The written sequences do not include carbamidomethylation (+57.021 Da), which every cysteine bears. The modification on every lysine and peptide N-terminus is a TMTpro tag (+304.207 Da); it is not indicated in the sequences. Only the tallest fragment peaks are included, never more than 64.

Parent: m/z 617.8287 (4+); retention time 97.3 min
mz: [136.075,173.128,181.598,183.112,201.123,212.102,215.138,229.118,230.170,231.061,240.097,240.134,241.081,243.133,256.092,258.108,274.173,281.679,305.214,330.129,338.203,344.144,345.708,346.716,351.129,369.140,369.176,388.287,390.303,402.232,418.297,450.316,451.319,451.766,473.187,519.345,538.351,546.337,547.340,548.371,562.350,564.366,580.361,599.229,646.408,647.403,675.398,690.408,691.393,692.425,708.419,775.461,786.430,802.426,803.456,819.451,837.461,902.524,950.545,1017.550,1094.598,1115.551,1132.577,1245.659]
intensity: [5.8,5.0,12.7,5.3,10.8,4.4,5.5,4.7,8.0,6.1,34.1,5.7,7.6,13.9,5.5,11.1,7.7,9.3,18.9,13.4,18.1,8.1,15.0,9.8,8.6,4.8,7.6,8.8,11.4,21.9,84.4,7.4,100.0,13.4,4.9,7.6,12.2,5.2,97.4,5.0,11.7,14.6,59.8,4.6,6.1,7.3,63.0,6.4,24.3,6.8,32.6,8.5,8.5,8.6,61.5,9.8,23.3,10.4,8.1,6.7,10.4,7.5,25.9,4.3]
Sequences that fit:
* LEQQVDDLEGSLEQEK	secure
Share of listed intensity explained: 80%; Bond coverage: 14 of 15; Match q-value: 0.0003; Precursor neutral mass: 2467.286 Da; Residues the ladder does not order: G10-S11
Marked peaks: 173.13 = internal-SL-CO | 183.11 = internal-SL-H2O | 201.12 = internal-SL | 215.14 = internal-LE-CO | 229.12 = internal-DL | 231.06 = internal-DD | 240.10 = internal-EQ-H2O | 243.13 = internal-LE | 258.11 = internal-EQ | 281.68 = y2-H2O^2+ | 305.21 = intact tag | 330.13 = internal-VDD | 344.14 = internal-DDL | 345.71 = y3-H2O^2+ | 390.30 = a1 | 418.30 = b1 | 451.32 = y1 | 473.19 = internal-DDLE | 519.35 = a2 | 547.34 = b2 | 562.35 = y2-H2O | 580.36 = y2 | 647.40 = a3 | 675.40 = b3 | 690.41 = y3-H2O | 691.39 = y3-NH3 | 708.42 = y3 | 775.46 = a4 | 786.43 = b4-NH3 | 803.46 = b4 | 819.45 = y4-H2O | 837.46 = y4 | 902.52 = b5 | 950.55 = y5 | 1017.55 = b6 | 1094.60 = y7 | 1115.55 = b7-NH3 | 1132.58 = b7 | 1245.66 = b8

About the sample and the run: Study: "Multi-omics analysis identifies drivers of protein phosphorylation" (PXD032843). The sample is from Mus musculus. The sample: strain: Collaborative Cross strains (mixed in multiplex); material: heart; treatment: fasted 6 hours; extract: Fe-NTA phosphopeptide enrichment; multiplexed samples: male and female mice of 58 Collaborative Cross strains plus pooled reference. Proteins were cut into peptides with trypsin. The method of fragmentation was HCD.